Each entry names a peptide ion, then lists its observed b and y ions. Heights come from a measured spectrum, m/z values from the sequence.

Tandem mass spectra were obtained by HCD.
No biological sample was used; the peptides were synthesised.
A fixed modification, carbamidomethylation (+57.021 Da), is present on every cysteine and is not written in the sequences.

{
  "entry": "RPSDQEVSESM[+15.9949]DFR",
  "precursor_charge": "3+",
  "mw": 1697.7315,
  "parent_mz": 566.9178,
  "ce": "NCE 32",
  "mzs": [175.119,254.161,292.643,322.187,336.145,341.193,357.164,437.214,444.182,450.215,456.220,584.279,671.282,713.321,800.324,812.390,887.356,899.422,986.425,1028.464],
  "intensities": [900,900,500,3501,400,100,1100,700,200,400,2200,3501,3000,10000,1400,1600,4600,600,600,300],
  "assignment": ["y1","b2","b5^2","y2","y5^2","b3","b6^2","y3","y7^2","b8^2","b4","b5","y5","b6","y6","b7","y7","b8","y8","b9"]
}

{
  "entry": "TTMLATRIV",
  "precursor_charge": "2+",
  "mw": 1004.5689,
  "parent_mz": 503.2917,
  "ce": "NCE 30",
  "mzs": [118.086,203.103,231.170,334.143,336.724,387.271,388.210,402.244,447.227,488.319,559.356,672.440,775.413,803.481,904.528],
  "intensities": [700,3899,400,1200,300,500,500,600,400,2800,10000,7998,600,9102,400],
  "assignment": ["y1","b2","y2","b3","y6^2","y3","b7^2","y7^2","b4","y4","y5","y6","b7","y7","y8"]
}

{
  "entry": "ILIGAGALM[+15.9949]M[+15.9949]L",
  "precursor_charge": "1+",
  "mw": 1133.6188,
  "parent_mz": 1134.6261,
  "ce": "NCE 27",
  "mzs": [227.175,279.137,340.259,397.281,426.173,468.318,525.340,539.257,596.377,610.294,667.315,709.461,738.352,795.374,856.496,908.458,1003.531,1021.542],
  "intensities": [500,2900,200,200,9199,900,1100,6201,9302,1801,5400,5098,2700,10000,3999,6299,2400,700],
  "assignment": ["b2","y2","b3","b4","y3","b5","b6","y4","b7","y5","y6","b8","y7","y8","b9","y9","b10","y10"]
}

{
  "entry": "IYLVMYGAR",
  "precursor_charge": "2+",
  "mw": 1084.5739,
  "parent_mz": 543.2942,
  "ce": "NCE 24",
  "mzs": [175.119,277.155,303.178,390.239,405.221,466.241,597.281,696.350,809.434,972.497],
  "intensities": [400,6802,400,3000,400,1899,5498,5801,10000,1801],
  "assignment": ["y1","b2","y3","b3","y7^2","y4","y5","y6","y7","y8"]
}

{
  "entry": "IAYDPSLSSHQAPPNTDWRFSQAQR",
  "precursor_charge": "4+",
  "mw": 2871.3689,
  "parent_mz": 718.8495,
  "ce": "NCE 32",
  "mzs": [175.119,185.128,303.178,348.192,463.219,534.931,539.781,597.294,646.982,647.304,705.003,736.374,742.698,753.366,771.709,801.892,804.060,837.411,842.402,896.757,901.440,920.436,969.970,1013.486,1057.002,1078.554,1113.544,1157.060,1205.586],
  "intensities": [779,3247,130,130,519,260,7012,130,649,649,519,390,390,779,909,6362,10000,3896,1948,2208,2078,1428,1428,1428,1688,519,390,390,519],
  "assignment": ["y1","b2","y2","b3","b4","y13^3","y8^2","y9^2","y16^3","b6","y18^3","y6","y19^3","y12^2","y20^3","y13^2","y21^3","y14^2","y22^3","y23^3","y15^2","y24^3","y16^2","y17^2","y18^2","y8","y19^2","y20^2","y21^2"]
}

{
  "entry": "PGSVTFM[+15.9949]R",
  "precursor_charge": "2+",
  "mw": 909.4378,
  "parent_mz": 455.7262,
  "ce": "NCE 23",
  "mzs": [155.081,175.119,242.114,322.154,341.182,378.689,407.200,442.230,469.223,570.270,589.298,669.339,756.371,813.392],
  "intensities": [3899,500,2600,300,2100,300,100,500,2100,6699,100,2500,5601,10000],
  "assignment": ["b2","y1","b3","y2","b4","y6^2","y7^2","b5","y3","y4","b6","y5","y6","y7"]
}

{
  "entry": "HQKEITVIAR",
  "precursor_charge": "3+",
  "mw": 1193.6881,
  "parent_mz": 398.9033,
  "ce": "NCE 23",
  "mzs": [175.119,229.658,246.156,262.135,266.125,280.182,318.677,359.240,369.201,394.220,418.735,458.309,465.293,523.262,529.322,559.356,636.346,672.440,737.394],
  "intensities": [870,870,2174,1305,1305,870,4348,10000,2610,435,1305,8262,435,870,870,8696,1305,870,435],
  "assignment": ["y1","y4^2","y2","b4^2","b2","y5^2","b5^2","y3","b6^2","b3","b7^2","y4","y8^2","b4","y9^2","y5","b5","y6","b6"]
}

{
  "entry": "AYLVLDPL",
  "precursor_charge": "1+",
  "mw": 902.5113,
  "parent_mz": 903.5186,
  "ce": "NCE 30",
  "mzs": [229.155,235.108,344.182,348.192,447.260,675.371],
  "intensities": [3799,5098,800,10000,2800,500],
  "assignment": ["y2","b2","y3","b3","b4","b6"]
}

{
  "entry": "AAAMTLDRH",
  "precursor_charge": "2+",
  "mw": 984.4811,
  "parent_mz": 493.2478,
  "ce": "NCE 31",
  "mzs": [143.081,156.077,214.119,312.178,386.692,422.211,427.205,457.729,540.289,641.337,772.377,843.414],
  "intensities": [2100,10000,2100,900,900,1400,1000,1000,1100,3799,1801,1600],
  "assignment": ["b2","y1","b3","y2","y6^2","y7^2","y3","y8^2","y4","y5","y6","y7"]
}

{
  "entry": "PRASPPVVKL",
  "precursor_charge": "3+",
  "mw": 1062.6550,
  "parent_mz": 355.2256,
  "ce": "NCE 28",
  "mzs": [132.102,206.619,254.161,255.145,260.197,278.197,303.672,325.198,326.723,359.265,412.230,458.334,509.283,555.386,652.439,705.404],
  "intensities": [200,1200,500,2300,3101,300,800,300,500,1700,10000,900,300,2700,100,200],
  "assignment": ["y1","b4^2","b2","b5^2","y2","y5^2","b6^2","b3","y6^2","y3","b4","y4","b5","y5","y6","b7"]
}

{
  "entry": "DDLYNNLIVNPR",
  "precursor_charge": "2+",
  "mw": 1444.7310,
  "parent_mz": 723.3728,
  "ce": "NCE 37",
  "mzs": [175.119,231.061,272.172,344.145,386.215,485.283,507.209,598.367,608.346,621.251,711.451,735.294,825.494,848.378,939.537,1102.600,1215.684],
  "intensities": [2600,4900,7700,3999,5498,8501,300,10000,600,300,4800,300,5200,500,9502,3999,100],
  "assignment": ["y1","b2","y2","b3","y3","y4","b4","y5","y10^2","b5","y6","b6","y7","b7","y8","y9","y10"]
}

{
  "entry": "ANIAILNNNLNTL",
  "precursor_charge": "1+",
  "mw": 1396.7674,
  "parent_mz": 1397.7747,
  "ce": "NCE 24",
  "mzs": [370.208,483.293,596.377,688.362,710.420,802.405,824.462,915.489,938.505,1028.573,1051.589,1099.611,1165.632,1212.695,1266.680],
  "intensities": [1100,2200,1700,1400,1801,5698,2800,7202,3701,2100,10000,1899,3701,1100,7900],
  "assignment": ["b4","b5","b6","y6","b7","y7","b8","y8","b9","y9","b10","y10","b11","y11","b12"]
}

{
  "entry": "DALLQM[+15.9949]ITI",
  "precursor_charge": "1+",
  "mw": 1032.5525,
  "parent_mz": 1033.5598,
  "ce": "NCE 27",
  "mzs": [187.071,233.150,300.155,346.234,413.239,493.269,541.298,621.328,688.333,734.412,801.417,847.496,902.465],
  "intensities": [500,600,5698,200,3000,2100,2300,1801,10000,600,3000,300,1000],
  "assignment": ["b2","y2","b3","y3","b4","y4","b5","y5","b6","y6","b7","y7","b8"]
}